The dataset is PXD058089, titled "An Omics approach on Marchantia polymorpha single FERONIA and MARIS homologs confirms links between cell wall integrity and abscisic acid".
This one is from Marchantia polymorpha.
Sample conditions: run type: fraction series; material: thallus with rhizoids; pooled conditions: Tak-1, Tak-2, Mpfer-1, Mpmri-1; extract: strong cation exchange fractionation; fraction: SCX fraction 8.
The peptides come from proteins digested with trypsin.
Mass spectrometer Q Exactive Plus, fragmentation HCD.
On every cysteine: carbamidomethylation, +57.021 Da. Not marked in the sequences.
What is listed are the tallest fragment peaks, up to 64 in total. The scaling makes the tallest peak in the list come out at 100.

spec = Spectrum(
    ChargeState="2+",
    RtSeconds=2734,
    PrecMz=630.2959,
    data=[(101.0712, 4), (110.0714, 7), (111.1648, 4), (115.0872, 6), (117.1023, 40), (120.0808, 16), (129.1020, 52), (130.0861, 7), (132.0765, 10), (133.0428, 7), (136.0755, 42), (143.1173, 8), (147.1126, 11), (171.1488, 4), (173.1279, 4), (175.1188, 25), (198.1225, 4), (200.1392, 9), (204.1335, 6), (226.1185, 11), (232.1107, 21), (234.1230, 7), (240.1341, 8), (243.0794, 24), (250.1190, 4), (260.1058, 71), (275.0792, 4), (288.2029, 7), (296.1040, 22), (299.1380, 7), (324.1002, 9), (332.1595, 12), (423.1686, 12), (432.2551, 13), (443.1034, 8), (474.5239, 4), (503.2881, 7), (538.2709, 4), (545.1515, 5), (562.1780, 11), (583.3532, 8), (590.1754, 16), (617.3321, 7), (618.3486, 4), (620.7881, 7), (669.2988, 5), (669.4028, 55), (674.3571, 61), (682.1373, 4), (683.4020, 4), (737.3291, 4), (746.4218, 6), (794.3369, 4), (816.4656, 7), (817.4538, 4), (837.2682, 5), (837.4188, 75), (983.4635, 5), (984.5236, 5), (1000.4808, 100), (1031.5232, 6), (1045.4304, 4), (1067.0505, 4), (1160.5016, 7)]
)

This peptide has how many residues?
11 residues long.

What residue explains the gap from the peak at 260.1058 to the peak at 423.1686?
A residue mass of 163.0633, that of tyrosine (Y), matches the observed gap of 163.0628.

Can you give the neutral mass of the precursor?
1258.577 Da, which is the difference m/z − 1.00728 multiplied by 2.

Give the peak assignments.
y_1 (175.1188) | y_2 (288.2029) | y_4 (432.2551) | y_5 (503.2881) | y_6 (617.3321) | y_7 (674.3571) | y_8 (837.4188) | y_9 (1000.4808) | y_10 (1160.5016) | b_2 (260.1058) | b_3 (423.1686) | y_9-NH3 (983.4635) | a_2 (232.1107) | internal CY-CO (296.1040) | internal CY (324.1002) | immonium C(cam) (133.0428) | immonium Y (136.0755)

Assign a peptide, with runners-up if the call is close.
VCYYGNAGSIR
Certainty: very strong

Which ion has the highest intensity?
The peak at m/z 1000.4808 is assigned to y_9, which represents the last 9 residues (YYGNAGSIR), charge 1+.

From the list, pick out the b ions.
b2 and b3.

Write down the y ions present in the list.
y1, y2, y4, y5, y6, y7, y8, y9 and y10.